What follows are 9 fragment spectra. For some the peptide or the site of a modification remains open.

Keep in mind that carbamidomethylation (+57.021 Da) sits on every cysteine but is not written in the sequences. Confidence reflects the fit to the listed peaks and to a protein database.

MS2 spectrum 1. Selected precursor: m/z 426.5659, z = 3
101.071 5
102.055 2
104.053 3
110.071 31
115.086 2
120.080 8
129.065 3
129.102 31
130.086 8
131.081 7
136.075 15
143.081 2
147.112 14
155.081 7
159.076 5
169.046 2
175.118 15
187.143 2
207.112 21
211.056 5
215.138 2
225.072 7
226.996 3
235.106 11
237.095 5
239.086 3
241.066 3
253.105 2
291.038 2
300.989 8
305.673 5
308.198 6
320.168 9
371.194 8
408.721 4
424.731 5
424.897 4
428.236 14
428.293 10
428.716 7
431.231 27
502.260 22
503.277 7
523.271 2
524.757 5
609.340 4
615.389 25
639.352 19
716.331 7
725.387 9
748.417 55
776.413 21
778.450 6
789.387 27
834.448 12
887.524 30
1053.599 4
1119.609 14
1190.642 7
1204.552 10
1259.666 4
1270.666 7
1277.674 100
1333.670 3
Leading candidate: SAGRLPGHAGGAAR
Conf.: fairly confident
Theoretical neutral mass: 1276.6749 Da
Peak assignments:
101.071 5 none
102.055 2 none
104.053 3 none
110.071 31 immonium H
115.086 2 none
120.080 8 none
129.065 3 none
129.102 31 none
130.086 8 none
131.081 7 a2
136.075 15 none
143.081 2 none
147.112 14 none
155.081 7 none
159.076 5 b2
169.046 2 none
175.118 15 y1
187.143 2 none
207.112 21 none
211.056 5 none
215.138 2 none
225.072 7 none
226.996 3 none
235.106 11 none
237.095 5 none
239.086 3 none
241.066 3 none
253.105 2 none
291.038 2 none
300.989 8 none
305.673 5 none
308.198 6 none
320.168 9 y7++
371.194 8 none
408.721 4 none
424.731 5 none
424.897 4 none
428.236 14 none
428.293 10 none
428.716 7 none
431.231 27 y5
502.260 22 none
503.277 7 none
523.271 2 none
524.757 5 none
609.340 4 none
615.389 25 none
639.352 19 b7
716.331 7 none
725.387 9 none
748.417 55 a8
776.413 21 b8
778.450 6 none
789.387 27 none
834.448 12 none
887.524 30 none
1053.599 4 none
1119.609 14 y12
1190.642 7 y13
1204.552 10 none
1259.666 4 none
1270.666 7 none
1277.674 100 prec
1333.670 3 none

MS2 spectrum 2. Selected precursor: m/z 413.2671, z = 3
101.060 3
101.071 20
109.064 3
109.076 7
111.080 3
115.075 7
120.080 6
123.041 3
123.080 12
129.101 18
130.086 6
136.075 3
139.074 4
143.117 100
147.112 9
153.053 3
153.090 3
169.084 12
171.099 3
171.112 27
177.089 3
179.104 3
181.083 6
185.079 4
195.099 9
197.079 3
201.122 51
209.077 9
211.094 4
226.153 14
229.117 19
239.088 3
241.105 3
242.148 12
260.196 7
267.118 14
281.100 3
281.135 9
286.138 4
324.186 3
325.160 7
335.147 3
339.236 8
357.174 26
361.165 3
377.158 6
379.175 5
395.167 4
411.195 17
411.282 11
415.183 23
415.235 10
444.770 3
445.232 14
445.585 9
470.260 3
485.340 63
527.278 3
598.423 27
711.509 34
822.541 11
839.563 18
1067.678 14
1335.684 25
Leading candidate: AVDLQILPKIK
Conf.: confident
Theoretical neutral mass: 1236.7806 Da
Peak assignments:
101.060 3 none
101.071 20 immonium Q
109.064 3 none
109.076 7 none
111.080 3 none
115.075 7 none
120.080 6 none
123.041 3 none
123.080 12 none
129.101 18 y1-H2O
130.086 6 y1-NH3
136.075 3 none
139.074 4 none
143.117 100 a2
147.112 9 y1
153.053 3 none
153.090 3 none
169.084 12 none
171.099 3 none
171.112 27 b2
177.089 3 none
179.104 3 none
181.083 6 none
185.079 4 none
195.099 9 none
197.079 3 none
201.122 51 internal DL-CO
209.077 9 none
211.094 4 none
226.153 14 internal PK
229.117 19 internal DL
239.088 3 none
241.105 3 none
242.148 12 internal LQ
260.196 7 y2
267.118 14 none
281.100 3 none
281.135 9 none
286.138 4 b3
324.186 3 none
325.160 7 none
335.147 3 none
339.236 8 internal LPK
357.174 26 internal DLQ
361.165 3 none
377.158 6 none
379.175 5 none
395.167 4 none
411.195 17 none
411.282 11 none
415.183 23 none
415.235 10 none
444.770 3 none
445.232 14 none
445.585 9 none
470.260 3 internal DLQI
485.340 63 y4
527.278 3 b5
598.423 27 y5
711.509 34 y6
822.541 11 y7-NH3
839.563 18 y7
1067.678 14 y9
1335.684 25 none

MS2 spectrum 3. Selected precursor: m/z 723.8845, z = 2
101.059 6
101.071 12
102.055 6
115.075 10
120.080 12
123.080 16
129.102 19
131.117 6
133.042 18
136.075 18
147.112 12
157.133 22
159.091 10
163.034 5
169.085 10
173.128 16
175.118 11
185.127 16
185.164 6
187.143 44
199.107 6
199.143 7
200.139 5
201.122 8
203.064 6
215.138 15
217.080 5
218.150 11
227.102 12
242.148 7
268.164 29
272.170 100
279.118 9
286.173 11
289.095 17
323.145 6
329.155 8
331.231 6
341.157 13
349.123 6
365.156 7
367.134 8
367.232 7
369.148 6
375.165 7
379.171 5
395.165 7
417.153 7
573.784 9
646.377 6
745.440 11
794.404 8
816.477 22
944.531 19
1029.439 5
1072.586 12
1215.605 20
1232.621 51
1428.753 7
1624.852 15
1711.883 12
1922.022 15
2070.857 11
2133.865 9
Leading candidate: TLCDVILTVQER
Conf.: fairly confident
Theoretical neutral mass: 1445.7548 Da
Peak assignments:
101.059 6 none
101.071 12 immonium Q
102.055 6 immonium E
115.075 10 none
120.080 12 none
123.080 16 none
129.102 19 none
131.117 6 none
133.042 18 immonium C(cam)
136.075 18 none
147.112 12 none
157.133 22 none
159.091 10 none
163.034 5 none
169.085 10 none
173.128 16 none
175.118 11 y1
185.127 16 none
185.164 6 none
187.143 44 a2
199.107 6 none
199.143 7 none
200.139 5 none
201.122 8 none
203.064 6 none
215.138 15 b2
217.080 5 none
218.150 11 none
227.102 12 none
242.148 7 none
268.164 29 none
272.170 100 none
279.118 9 none
286.173 11 none
289.095 17 none
323.145 6 none
329.155 8 none
331.231 6 none
341.157 13 none
349.123 6 none
365.156 7 none
367.134 8 none
367.232 7 none
369.148 6 none
375.165 7 b3
379.171 5 none
395.165 7 none
417.153 7 none
573.784 9 none
646.377 6 none
745.440 11 none
794.404 8 none
816.477 22 none
944.531 19 none
1029.439 5 none
1072.586 12 y9
1215.605 20 y10-NH3
1232.621 51 y10
1428.753 7 none
1624.852 15 none
1711.883 12 none
1922.022 15 none
2070.857 11 none
2133.865 9 none

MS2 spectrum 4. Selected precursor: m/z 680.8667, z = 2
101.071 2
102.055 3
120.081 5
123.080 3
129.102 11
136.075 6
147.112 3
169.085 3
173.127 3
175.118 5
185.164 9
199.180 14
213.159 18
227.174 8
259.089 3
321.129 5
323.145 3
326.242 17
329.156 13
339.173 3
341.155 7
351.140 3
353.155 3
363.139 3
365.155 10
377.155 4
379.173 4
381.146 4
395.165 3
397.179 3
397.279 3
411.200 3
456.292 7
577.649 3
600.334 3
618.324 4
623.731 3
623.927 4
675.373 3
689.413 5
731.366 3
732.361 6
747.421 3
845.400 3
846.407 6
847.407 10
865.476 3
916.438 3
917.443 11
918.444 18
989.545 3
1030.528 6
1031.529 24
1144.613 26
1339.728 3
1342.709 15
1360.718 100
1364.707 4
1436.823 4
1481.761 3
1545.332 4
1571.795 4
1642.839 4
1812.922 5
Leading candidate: EELSNVLAAMRK
Conf.: fairly confident
Theoretical neutral mass: 1359.7180 Da
Peak assignments:
101.071 2 none
102.055 3 a1
120.081 5 none
123.080 3 none
129.102 11 y1-H2O
136.075 6 none
147.112 3 y1
169.085 3 none
173.127 3 none
175.118 5 none
185.164 9 none
199.180 14 none
213.159 18 none
227.174 8 none
259.089 3 b2
321.129 5 none
323.145 3 none
326.242 17 none
329.156 13 none
339.173 3 none
341.155 7 none
351.140 3 none
353.155 3 none
363.139 3 none
365.155 10 none
377.155 4 none
379.173 4 none
381.146 4 none
395.165 3 none
397.179 3 none
397.279 3 none
411.200 3 none
456.292 7 none
577.649 3 none
600.334 3 none
618.324 4 none
623.731 3 none
623.927 4 none
675.373 3 none
689.413 5 y6
731.366 3 none
732.361 6 none
747.421 3 none
845.400 3 none
846.407 6 none
847.407 10 none
865.476 3 none
916.438 3 none
917.443 11 none
918.444 18 none
989.545 3 y9
1030.528 6 none
1031.529 24 none
1144.613 26 none
1339.728 3 none
1342.709 15 none
1360.718 100 prec
1364.707 4 none
1436.823 4 none
1481.761 3 none
1545.332 4 none
1571.795 4 none
1642.839 4 none
1812.922 5 none

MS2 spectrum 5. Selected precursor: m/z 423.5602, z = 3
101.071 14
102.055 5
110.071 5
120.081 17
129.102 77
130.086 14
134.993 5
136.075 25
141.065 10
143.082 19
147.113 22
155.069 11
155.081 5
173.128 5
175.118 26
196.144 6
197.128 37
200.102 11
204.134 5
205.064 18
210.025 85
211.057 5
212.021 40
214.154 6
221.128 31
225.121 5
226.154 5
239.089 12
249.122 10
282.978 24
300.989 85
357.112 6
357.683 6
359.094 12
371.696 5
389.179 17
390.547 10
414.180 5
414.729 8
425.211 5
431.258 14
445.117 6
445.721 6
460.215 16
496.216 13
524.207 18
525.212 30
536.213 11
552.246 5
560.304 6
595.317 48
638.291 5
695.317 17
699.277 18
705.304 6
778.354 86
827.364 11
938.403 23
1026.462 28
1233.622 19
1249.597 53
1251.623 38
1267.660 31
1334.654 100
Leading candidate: KKFM[+15.9949]GTELNGK
Conf.: fairly confident
Theoretical neutral mass: 1267.6595 Da
Peak assignments:
101.071 14 none
102.055 5 immonium E
110.071 5 none
120.081 17 immonium F
129.102 77 b2++
130.086 14 y1-NH3
134.993 5 none
136.075 25 none
141.065 10 none
143.082 19 none
147.113 22 y1
155.069 11 none
155.081 5 none
173.128 5 none
175.118 26 none
196.144 6 none
197.128 37 none
200.102 11 none
204.134 5 y2
205.064 18 none
210.025 85 none
211.057 5 none
212.021 40 none
214.154 6 none
221.128 31 none
225.121 5 none
226.154 5 none
239.089 12 none
249.122 10 none
282.978 24 none
300.989 85 none
357.112 6 none
357.683 6 none
359.094 12 none
371.696 5 none
389.179 17 none
390.547 10 none
414.180 5 none
414.729 8 none
425.211 5 none
431.258 14 y4
445.117 6 none
445.721 6 none
460.215 16 none
496.216 13 none
524.207 18 none
525.212 30 none
536.213 11 none
552.246 5 none
560.304 6 y5
595.317 48 none
638.291 5 none
695.317 17 none
699.277 18 none
705.304 6 none
778.354 86 none
827.364 11 none
938.403 23 none
1026.462 28 none
1233.622 19 none
1249.597 53 none
1251.623 38 none
1267.660 31 none
1334.654 100 none

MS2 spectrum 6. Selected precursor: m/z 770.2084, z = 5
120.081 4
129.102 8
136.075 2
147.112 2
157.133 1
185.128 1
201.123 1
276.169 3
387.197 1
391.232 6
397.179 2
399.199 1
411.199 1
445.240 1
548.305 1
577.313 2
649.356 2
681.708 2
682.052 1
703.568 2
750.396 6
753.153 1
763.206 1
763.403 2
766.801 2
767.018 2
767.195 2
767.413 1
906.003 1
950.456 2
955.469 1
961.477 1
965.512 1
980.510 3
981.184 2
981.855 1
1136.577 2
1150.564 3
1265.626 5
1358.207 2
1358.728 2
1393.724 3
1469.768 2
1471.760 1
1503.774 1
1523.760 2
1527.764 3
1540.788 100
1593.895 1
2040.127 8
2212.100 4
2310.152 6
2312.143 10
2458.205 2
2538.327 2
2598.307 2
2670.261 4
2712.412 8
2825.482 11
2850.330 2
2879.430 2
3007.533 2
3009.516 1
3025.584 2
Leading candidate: ALEKGLEILTDM[+15.9949]SRPVQLSDRETLLNSATTSLNSK
Conf.: tentative
Peak assignments:
120.081 4 none
129.102 8 y1-H2O
136.075 2 none
147.112 2 y1
157.133 1 a2
185.128 1 b2
201.123 1 internal LS
276.169 3 none
387.197 1 internal RET
391.232 6 none
397.179 2 none
399.199 1 none
411.199 1 none
445.240 1 none
548.305 1 y5
577.313 2 none
649.356 2 y6
681.708 2 none
682.052 1 none
703.568 2 none
750.396 6 y7
753.153 1 none
763.206 1 none
763.403 2 none
766.801 2 prec-NH3^5
767.018 2 none
767.195 2 none
767.413 1 none
906.003 1 none
950.456 2 none
955.469 1 none
961.477 1 none
965.512 1 none
980.510 3 b26+++
981.184 2 none
981.855 1 none
1136.577 2 none
1150.564 3 none
1265.626 5 none
1358.207 2 none
1358.728 2 none
1393.724 3 none
1469.768 2 none
1471.760 1 none
1503.774 1 none
1523.760 2 none
1527.764 3 none
1540.788 100 b28-NH3++
1593.895 1 none
2040.127 8 none
2212.100 4 none
2310.152 6 none
2312.143 10 none
2458.205 2 none
2538.327 2 none
2598.307 2 none
2670.261 4 none
2712.412 8 b24
2825.482 11 b25
2850.330 2 none
2879.430 2 none
3007.533 2 none
3009.516 1 b27-NH3
3025.584 2 none

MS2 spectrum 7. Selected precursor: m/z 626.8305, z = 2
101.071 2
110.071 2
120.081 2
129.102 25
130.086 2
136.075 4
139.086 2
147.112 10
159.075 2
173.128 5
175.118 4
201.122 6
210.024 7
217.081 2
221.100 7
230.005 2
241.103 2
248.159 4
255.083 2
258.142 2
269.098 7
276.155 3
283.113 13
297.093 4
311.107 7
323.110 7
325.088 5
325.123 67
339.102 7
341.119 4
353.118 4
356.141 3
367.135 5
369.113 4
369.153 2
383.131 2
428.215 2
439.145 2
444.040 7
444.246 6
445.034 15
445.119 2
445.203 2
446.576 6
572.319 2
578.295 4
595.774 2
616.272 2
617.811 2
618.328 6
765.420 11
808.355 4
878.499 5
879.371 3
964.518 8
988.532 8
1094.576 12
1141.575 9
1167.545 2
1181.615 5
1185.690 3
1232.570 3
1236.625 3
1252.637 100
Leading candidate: ASSELFNQKTK
Conf.: fairly confident
Theoretical neutral mass: 1251.6459 Da
Peak assignments:
101.071 2 immonium Q
110.071 2 none
120.081 2 immonium F
129.102 25 y1-H2O
130.086 2 y1-NH3
136.075 4 none
139.086 2 none
147.112 10 y1
159.075 2 b2
173.128 5 none
175.118 4 none
201.122 6 none
210.024 7 none
217.081 2 none
221.100 7 none
230.005 2 none
241.103 2 none
248.159 4 y2
255.083 2 none
258.142 2 none
269.098 7 none
276.155 3 none
283.113 13 none
297.093 4 none
311.107 7 none
323.110 7 none
325.088 5 none
325.123 67 none
339.102 7 none
341.119 4 none
353.118 4 none
356.141 3 none
367.135 5 none
369.113 4 none
369.153 2 none
383.131 2 none
428.215 2 none
439.145 2 none
444.040 7 none
444.246 6 none
445.034 15 none
445.119 2 none
445.203 2 none
446.576 6 none
572.319 2 none
578.295 4 none
595.774 2 none
616.272 2 none
617.811 2 none
618.328 6 none
765.420 11 y6
808.355 4 none
878.499 5 y7
879.371 3 none
964.518 8 none
988.532 8 none
1094.576 12 y9
1141.575 9 none
1167.545 2 none
1181.615 5 y10
1185.690 3 none
1232.570 3 none
1236.625 3 none
1252.637 100 prec

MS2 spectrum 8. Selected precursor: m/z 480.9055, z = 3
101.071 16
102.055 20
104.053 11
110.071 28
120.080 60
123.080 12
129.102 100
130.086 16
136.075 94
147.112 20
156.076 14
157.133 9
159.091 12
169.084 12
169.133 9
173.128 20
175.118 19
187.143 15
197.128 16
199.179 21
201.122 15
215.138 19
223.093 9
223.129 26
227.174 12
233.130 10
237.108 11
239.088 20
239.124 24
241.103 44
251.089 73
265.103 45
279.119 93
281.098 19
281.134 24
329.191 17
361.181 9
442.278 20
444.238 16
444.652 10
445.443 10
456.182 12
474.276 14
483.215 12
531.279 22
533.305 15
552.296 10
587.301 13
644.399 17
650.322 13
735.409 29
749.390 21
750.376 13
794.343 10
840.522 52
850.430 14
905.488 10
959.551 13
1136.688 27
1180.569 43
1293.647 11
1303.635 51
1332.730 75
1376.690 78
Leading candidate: M[+15.9949]LEDRDLFVMR
Conf.: fairly confident
Theoretical neutral mass: 1439.6901 Da
Peak assignments:
101.071 16 none
102.055 20 immonium E
104.053 11 immonium M
110.071 28 none
120.080 60 immonium F
123.080 12 none
129.102 100 none
130.086 16 none
136.075 94 none
147.112 20 none
156.076 14 none
157.133 9 none
159.091 12 none
169.084 12 none
169.133 9 none
173.128 20 none
175.118 19 y1
187.143 15 none
197.128 16 b2-CH4SO
199.179 21 none
201.122 15 none
215.138 19 none
223.093 9 none
223.129 26 none
227.174 12 none
233.130 10 a2
237.108 11 none
239.088 20 none
239.124 24 none
241.103 44 none
251.089 73 none
265.103 45 none
279.119 93 none
281.098 19 none
281.134 24 none
329.191 17 none
361.181 9 none
442.278 20 none
444.238 16 none
444.652 10 none
445.443 10 none
456.182 12 none
474.276 14 none
483.215 12 none
531.279 22 none
533.305 15 none
552.296 10 y4
587.301 13 none
644.399 17 none
650.322 13 none
735.409 29 none
749.390 21 none
750.376 13 none
794.343 10 none
840.522 52 none
850.430 14 none
905.488 10 none
959.551 13 none
1136.688 27 none
1180.569 43 y9
1293.647 11 y10
1303.635 51 none
1332.730 75 none
1376.690 78 none

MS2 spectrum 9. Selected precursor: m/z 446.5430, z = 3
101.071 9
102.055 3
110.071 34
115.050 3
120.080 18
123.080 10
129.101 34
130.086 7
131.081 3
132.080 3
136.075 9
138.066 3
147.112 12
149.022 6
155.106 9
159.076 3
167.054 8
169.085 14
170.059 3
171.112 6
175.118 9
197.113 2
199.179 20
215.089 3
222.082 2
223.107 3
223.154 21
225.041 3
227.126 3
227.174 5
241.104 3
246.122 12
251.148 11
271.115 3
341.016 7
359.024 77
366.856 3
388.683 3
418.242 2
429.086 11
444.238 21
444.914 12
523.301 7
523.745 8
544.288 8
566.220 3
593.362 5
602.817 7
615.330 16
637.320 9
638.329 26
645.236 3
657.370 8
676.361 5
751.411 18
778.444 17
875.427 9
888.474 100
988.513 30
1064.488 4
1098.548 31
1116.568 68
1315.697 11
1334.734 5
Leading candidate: SWEQKLEDM[+15.9949]R
Conf.: fairly confident
Theoretical neutral mass: 1336.6082 Da
Peak assignments:
101.071 9 immonium Q
102.055 3 immonium E
110.071 34 none
115.050 3 none
120.080 18 none
123.080 10 none
129.101 34 none
130.086 7 none
131.081 3 none
132.080 3 none
136.075 9 none
138.066 3 none
147.112 12 none
149.022 6 none
155.106 9 none
159.076 3 none
167.054 8 none
169.085 14 none
170.059 3 none
171.112 6 none
175.118 9 y1
197.113 2 none
199.179 20 none
215.089 3 none
222.082 2 none
223.107 3 none
223.154 21 none
225.041 3 none
227.126 3 none
227.174 5 none
241.104 3 none
246.122 12 a2
251.148 11 none
271.115 3 none
341.016 7 none
359.024 77 none
366.856 3 none
388.683 3 none
418.242 2 none
429.086 11 none
444.238 21 none
444.914 12 none
523.301 7 none
523.745 8 y8-H2O++
544.288 8 none
566.220 3 y4
593.362 5 none
602.817 7 none
615.330 16 none
637.320 9 none
638.329 26 none
645.236 3 none
657.370 8 none
676.361 5 none
751.411 18 none
778.444 17 none
875.427 9 none
888.474 100 none
988.513 30 none
1064.488 4 y8
1098.548 31 none
1116.568 68 none
1315.697 11 none
1334.734 5 none

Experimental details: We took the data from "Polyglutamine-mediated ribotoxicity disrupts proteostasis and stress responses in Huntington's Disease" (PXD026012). Species listed for the study: Homo sapiens and Mus musculus. Digested with trypsin. Fragments with a clear isotope pattern were recalculated as singly charged ions.